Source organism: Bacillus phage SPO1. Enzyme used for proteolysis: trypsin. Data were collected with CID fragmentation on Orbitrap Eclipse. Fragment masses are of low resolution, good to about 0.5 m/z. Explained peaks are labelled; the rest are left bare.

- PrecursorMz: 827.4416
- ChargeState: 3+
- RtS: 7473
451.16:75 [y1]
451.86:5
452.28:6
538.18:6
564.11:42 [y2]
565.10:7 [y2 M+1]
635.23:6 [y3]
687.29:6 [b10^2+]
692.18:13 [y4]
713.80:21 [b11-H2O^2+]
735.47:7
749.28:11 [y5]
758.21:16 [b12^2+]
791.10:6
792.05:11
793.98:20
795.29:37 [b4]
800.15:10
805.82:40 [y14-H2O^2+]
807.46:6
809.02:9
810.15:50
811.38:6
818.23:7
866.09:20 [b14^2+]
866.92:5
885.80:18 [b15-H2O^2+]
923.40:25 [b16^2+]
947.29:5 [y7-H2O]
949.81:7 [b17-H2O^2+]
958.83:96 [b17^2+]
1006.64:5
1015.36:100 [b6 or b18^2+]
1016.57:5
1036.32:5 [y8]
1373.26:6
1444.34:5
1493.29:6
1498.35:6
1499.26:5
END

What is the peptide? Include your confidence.
[TMTpro]-VYVEGYGEATAADTGGAIK[TMTpro] - 99%

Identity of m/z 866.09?
mz=866.09; ion=b14^2+; description=the first 14 residues (VYVEGYGEATAADT), charge 2+

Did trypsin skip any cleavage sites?
Count: 0.